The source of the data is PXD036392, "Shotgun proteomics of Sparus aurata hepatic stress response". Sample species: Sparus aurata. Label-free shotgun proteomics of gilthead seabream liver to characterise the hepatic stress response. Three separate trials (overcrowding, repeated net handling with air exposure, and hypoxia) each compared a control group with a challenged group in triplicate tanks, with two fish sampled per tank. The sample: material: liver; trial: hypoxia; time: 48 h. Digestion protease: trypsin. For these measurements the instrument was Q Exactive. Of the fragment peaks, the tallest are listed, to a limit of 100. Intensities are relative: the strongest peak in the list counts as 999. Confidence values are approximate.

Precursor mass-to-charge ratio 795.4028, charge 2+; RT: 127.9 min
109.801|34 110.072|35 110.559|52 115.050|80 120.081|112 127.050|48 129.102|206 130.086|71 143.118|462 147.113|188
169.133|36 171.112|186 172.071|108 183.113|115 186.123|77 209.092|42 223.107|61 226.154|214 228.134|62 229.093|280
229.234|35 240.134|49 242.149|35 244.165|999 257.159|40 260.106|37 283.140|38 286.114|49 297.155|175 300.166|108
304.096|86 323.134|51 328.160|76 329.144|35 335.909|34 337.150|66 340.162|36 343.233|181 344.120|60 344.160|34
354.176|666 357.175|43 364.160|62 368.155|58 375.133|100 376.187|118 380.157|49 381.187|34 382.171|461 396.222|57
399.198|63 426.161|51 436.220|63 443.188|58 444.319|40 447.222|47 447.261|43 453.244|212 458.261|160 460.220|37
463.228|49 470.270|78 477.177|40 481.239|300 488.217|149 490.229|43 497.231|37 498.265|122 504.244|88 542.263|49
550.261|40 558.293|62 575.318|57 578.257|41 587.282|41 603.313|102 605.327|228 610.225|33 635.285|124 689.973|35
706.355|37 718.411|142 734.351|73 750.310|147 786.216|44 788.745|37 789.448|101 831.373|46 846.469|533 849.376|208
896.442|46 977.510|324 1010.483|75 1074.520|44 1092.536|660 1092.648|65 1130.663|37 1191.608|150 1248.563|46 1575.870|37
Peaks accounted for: 147.113 (y1) | 244.165 (y2) | 343.233 (y3) | 458.261 (y4) | 605.327 (y5) | 718.411 (y6) | 789.448 (y7) | 846.469 (y8) | 977.510 (y9) | 1092.536 (y10) | 1191.608 (y11) | 171.112 (b2) | 228.134 (b3) | 399.198 (b5) | 498.265 (b6) | 129.102 (y1-18) | 130.086 (y1-17) | 226.154 (y2-18) | 1074.520 (y10-18) | 381.187 (b5-18) | 382.171 (b5-17) | 481.239 (b6-17) | 143.118 (a2) | 470.270 (a6) | 115.050 (internal GG) | 172.071 (internal GN) | 229.093 (internal GGN) | 242.149 (internal GAL) | 260.106 (internal MGA) | 304.096 (internal DMG) | 328.160 (internal GGNV) | 329.144 (internal NVD) | 375.133 (internal DMGA) | 376.187 (internal LFD) | 447.222 (internal ALFD) | 120.081 (F immonium)
Peptide: GLGGNVDMGALFDVPK 99%
Mods: none | Elemental formula: C70H112N18O22S | Intensity explained: 61% | Backbone bonds with an ion: 13 of 15 | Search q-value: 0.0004 | From protein: phosphoenolpyruvate carboxykinase (GTP) (LOC115570473, A0A671VLK4) | Position in protein: 573-588 | Order not shown by the fragments: G1-L2, G4-N5